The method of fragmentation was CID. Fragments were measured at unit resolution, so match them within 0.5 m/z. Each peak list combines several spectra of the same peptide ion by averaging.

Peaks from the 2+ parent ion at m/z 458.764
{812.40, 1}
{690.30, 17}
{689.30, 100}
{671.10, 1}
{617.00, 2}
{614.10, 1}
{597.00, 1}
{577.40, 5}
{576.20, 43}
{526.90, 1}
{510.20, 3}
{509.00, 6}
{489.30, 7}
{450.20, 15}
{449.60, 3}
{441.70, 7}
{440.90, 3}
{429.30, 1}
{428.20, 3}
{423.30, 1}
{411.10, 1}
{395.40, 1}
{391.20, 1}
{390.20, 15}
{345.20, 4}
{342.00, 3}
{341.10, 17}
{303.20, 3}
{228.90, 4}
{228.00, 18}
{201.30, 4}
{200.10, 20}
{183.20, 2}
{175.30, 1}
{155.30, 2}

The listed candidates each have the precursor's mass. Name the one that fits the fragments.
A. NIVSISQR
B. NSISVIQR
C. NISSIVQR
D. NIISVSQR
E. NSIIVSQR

Answer D: NIISVSQR.

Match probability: 0.99
Peak identities:
689.30,y6
576.20,y5
200.10,a2
228.00,b2
341.10,b3
690.30,y6 isotope
390.20,y3
489.30,y4
345.20,y6(2+)
303.20,y2
449.60,p-H2O(2+)
428.20,b4
391.20,y3 isotope